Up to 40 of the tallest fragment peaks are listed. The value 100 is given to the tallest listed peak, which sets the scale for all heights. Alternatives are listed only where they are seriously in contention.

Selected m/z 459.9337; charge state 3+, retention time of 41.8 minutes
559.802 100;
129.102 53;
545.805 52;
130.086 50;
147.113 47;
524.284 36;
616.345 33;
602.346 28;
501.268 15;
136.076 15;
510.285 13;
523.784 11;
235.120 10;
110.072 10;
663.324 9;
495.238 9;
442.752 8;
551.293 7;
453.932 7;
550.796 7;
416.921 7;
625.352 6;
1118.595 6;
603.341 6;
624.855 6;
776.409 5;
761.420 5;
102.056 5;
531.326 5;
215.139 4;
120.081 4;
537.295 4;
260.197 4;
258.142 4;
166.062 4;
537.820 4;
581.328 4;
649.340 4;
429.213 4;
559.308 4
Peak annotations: 102.056 (a1) | 129.102 (y1-H2O) | 130.086 (y1-NH3) | 136.076 (immonium Y) | 147.113 (y1) | 215.139 (a2) | 260.197 (y2) | 416.921 (y10+++) | 442.752 (b7++) | 453.932 (p-H2O+++) | 524.284 (b8++) | 550.796 (b9-H2O++) | 551.293 (b9-NH3++) | 559.802 (b9++) | 581.328 (y5) | 616.345 (b10++) | 1118.595 (b9)
Candidates, best first:
1. ELRREISYAIK: near certain
Modified residues: none
Formula: C61H104N18O18
Monoisotopic mass: 1376.7776 Da
Share of listed intensity explained: 64%
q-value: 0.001
Measured neutral mass: 1376.779 Da
Looks chimeric with: PHPYPALTPEQK (3+), giving 235.120 (b2) | 495.238 (b4) | 501.268 (y4) | 663.324 (b6) | 776.409 (b7)

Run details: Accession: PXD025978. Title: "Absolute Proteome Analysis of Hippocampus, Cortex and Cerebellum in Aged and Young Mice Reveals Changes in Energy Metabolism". This sample is of Mus musculus origin. Recorded for this sample: strain: C57BL/10J; extract: SDS lysate, MED FASP LysC and trypsin digest. Protease for the digest: trypsin. Spectra were acquired by HCD fragmentation; the instrument was Q Exactive HF.